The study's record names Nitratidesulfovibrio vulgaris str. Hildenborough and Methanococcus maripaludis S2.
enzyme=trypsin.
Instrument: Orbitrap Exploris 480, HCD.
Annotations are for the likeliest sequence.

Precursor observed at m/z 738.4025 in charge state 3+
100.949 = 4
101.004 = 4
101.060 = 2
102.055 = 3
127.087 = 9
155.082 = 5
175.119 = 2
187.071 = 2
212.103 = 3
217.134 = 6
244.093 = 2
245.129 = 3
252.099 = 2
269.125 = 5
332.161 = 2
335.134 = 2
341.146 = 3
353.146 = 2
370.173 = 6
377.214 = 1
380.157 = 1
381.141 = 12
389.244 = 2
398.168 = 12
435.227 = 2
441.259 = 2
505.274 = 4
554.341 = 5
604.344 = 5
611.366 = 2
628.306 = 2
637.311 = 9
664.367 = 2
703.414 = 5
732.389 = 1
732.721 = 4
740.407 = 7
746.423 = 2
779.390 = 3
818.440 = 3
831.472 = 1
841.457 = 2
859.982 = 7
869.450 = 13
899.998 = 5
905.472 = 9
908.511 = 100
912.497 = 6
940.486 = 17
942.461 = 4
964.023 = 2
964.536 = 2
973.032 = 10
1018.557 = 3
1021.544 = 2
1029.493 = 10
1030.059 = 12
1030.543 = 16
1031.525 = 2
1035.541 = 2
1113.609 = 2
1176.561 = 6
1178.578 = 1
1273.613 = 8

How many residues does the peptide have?
It contains 21 residues.

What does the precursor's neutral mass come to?
2212.186 Da = 3 × (m/z − 1.00728).

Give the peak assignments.
175.119 y1; 377.214 y3; 505.274 y4; 604.344 y5; 703.414 y6; 818.440 y7; 905.472 y8; 1018.557 y9; 746.423 y13++; 831.472 y15++; 859.982 y16++; 908.511 y17++; 973.032 y18++; 1030.059 y19++; 155.082 b2; 269.125 b3; 398.168 b4; 899.998 y17-NH3++; 964.023 y18-H2O++; 1021.544 y19-NH3++; 252.099 b3-NH3; 380.157 b4-H2O; 381.141 b4-NH3; 127.087 a2; 370.173 a4; 732.389 p-H2O+++; 732.721 p-NH3+++; 212.103 int. PN; 244.093 int. NE; 341.146 int. PNE; 102.055 immonium E

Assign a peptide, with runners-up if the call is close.
1) GPNEPGGIRFGILSDVVQTTR	90%
Probable co-eluting peptide: NRGLIGEEAPFSYDQFLEK (3+, m/z 738.37): 441.259 b4; 554.341 b5; 611.366 b6; 664.367 y5; 740.407 b7; 869.450 b8; 940.486 b9; 942.461 y7; 1029.493 y8; 1176.561 y9; 1273.613 y10